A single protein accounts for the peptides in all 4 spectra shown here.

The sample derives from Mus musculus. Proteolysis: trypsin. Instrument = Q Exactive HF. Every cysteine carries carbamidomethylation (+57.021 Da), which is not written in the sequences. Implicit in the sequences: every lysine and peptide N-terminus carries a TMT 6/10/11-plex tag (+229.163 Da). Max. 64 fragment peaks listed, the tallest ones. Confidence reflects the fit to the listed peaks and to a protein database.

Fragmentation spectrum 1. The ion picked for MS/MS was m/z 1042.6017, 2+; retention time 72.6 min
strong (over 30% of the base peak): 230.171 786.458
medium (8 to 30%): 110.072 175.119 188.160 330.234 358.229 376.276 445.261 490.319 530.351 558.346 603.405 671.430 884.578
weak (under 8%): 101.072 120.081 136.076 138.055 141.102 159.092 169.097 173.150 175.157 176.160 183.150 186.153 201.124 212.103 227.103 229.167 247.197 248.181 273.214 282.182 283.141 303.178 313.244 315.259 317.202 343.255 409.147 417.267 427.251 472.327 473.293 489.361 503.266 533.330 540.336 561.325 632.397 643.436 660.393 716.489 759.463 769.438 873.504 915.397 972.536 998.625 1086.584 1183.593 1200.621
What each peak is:
ion	m/z
y1 +K	376.276
y2 +N	490.319
y3 +I	603.405
y4 +I	716.489
y6 +PA	884.578
y7 +N	998.625
b1 +Q	358.229
b2 +S	445.261
b3 +L	558.346
b4 +I	671.430
b5 +D	786.458
b6 +W	972.536
b7 +N	1086.584
b8 +N	1200.621
y2-NH3	473.293
b2-H2O	427.251
b3-H2O	540.336
b8-NH3	1183.593
a1	330.234
a2	417.267
a3	530.351
a4	643.436
int PA-CO	141.102
int PA	169.097
int SL	201.124
int NP	212.103
int PAI	282.182
int NPA	283.141
imm(Q)	101.072
imm(W)	159.092
cleaved tag	230.171
Best candidate: QSLIDWNNPAIINK, near certain, 99%

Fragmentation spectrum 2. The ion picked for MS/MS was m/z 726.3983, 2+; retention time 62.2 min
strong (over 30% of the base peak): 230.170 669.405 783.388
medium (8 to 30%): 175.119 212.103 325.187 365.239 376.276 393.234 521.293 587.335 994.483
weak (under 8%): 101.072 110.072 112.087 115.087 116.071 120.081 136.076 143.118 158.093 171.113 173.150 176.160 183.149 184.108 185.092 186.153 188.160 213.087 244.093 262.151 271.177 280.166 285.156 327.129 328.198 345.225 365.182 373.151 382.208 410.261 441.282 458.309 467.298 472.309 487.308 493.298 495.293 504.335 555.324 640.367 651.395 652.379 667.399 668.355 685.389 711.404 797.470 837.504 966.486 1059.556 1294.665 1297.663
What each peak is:
ion	m/z
y1 +R	175.119
y3 +GI	345.225
y4 +L	458.309
y6 +PN	669.405
y9 +QFD	1059.556
b1 +Y	393.234
b2 +Q	521.293
b3 +F	668.355
b4 +D	783.388
b6 +PN	994.483
y1-NH3	158.093
y2-NH3	271.177
y3-NH3	328.198
y4-NH3	441.282
y5-NH3	555.324
y6-NH3	652.379
a1	365.239
a2	493.298
a3	640.367
a6	966.486
int LG-CO	143.118
int LG	171.113
int PN-CO	184.108
int DP-CO	185.092
int PN	212.103
int DP	213.087
int NLG	285.156
int PNL	325.187
int DPN	327.129
int PNLG	382.208
int PNLGI	495.293
imm(Q)	101.072
imm(R-NH3)	112.087
imm(F)	120.081
imm(Y)	136.076
cleaved tag	230.170
Best candidate: YQFDPNLGIR, near certain, 99%

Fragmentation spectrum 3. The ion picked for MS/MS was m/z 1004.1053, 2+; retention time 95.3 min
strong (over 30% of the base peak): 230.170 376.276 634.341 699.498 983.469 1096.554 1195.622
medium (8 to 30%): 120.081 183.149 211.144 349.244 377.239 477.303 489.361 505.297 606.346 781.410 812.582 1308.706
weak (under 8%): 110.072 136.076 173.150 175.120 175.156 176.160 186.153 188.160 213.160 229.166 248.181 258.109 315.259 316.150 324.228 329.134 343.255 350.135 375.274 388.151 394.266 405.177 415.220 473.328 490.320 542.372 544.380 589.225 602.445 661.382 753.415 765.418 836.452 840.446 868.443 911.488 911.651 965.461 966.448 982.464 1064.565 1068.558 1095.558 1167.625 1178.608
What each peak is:
ion	m/z
y1 +K	376.276
y2 +I	489.361
y3 +L	602.445
y4 +P	699.498
y5 +I	812.582
y6 +V	911.651
b1 +F	377.239
b2 +Q	505.297
b3 +E	634.341
b4 +F	781.410
b5 +S	868.443
b6 +D	983.469
b7 +I	1096.554
b8 +V	1195.622
b9 +I	1308.706
b6-H2O	965.461
b6-NH3	966.448
a1	349.244
a2	477.303
a3	606.346
a4	753.415
a5	840.446
a7	1068.558
a8	1167.625
int IP-CO	183.149
int IP	211.144
int IV	213.160
int QE	258.109
int SDI	316.150
int IPL	324.228
int FSD	350.135
int QEF	405.177
int SDIV	415.220
imm(F)	120.081
cleaved tag	230.170
Best candidate: FQEFSDIVIPLIK, near certain, 99%

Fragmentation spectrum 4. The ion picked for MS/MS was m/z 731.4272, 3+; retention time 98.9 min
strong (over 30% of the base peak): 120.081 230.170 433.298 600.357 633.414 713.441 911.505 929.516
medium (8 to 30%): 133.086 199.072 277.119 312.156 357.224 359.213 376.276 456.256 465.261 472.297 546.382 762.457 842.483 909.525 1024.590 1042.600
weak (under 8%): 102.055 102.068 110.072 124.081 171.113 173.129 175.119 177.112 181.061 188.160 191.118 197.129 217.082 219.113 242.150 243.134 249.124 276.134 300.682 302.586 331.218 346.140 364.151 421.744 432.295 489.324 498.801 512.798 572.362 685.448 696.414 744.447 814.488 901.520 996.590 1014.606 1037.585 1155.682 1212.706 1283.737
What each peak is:
ion	m/z
y1 +K	376.276
y2 +G	433.298
y3 +L	546.382
y4 +S	633.414
y5 +E	762.457
y6 +F	909.525
y8 +GA	1037.585
b1 +E	359.213
b2 +L	472.297
b3 +Q	600.357
b4 +L	713.441
b5 +E	842.483
b6 +S	929.516
b7 +L	1042.600
b8 +L	1155.682
b9 +G	1212.706
b10 +A	1283.737
y5-H2O	744.447
b4-NH3	696.414
b6-H2O	911.505
b7-H2O	1024.590
a1	331.218
a3	572.362
a4	685.448
a5	814.488
a6	901.520
a7	1014.606
int LG	171.113
int AF-CO	191.118
int ES-H2O	199.072
int ES	217.082
int AF	219.113
int LQ	242.150
int LE	243.134
int FE-CO	249.124
int GAF	276.134
int FE	277.119
int FES-H2O	346.140
int FES	364.151
imm(E)	102.055
imm(F)	120.081
cleaved tag	230.170
Best candidate: ELQLESLLGAFESLGK, near certain, 99%

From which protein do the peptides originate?
Proteasome adapter and scaffold protein ECM29 (Ecpas, Q6PDI5).